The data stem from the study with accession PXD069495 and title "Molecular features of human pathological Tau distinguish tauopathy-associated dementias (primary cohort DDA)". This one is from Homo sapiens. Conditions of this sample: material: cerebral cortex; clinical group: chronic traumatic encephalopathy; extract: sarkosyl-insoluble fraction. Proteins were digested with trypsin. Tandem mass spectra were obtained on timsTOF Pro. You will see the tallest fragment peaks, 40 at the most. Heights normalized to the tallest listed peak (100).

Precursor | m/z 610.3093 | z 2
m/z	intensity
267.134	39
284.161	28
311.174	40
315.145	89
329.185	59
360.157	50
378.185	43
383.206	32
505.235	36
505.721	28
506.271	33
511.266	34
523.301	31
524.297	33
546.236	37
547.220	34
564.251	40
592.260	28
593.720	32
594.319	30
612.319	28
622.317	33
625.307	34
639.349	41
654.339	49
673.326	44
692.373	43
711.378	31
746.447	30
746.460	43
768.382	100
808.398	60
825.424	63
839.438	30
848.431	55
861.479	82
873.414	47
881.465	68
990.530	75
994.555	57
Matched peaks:
y2 +TF: 267.134
b3 +NTL: 329.185
b6 +NPV: 639.349
b7 +W: 825.424
y4-NH3: 564.251
y7-H2O: 873.414
b3-H2O: 311.174
b6-NH3: 622.317
b7-NH3: 808.398
internal PVW: 383.206
internal PVWQ: 511.266
Peptide call: NTLNPVWQTF (80%)
Observed mass: 1218.604 Da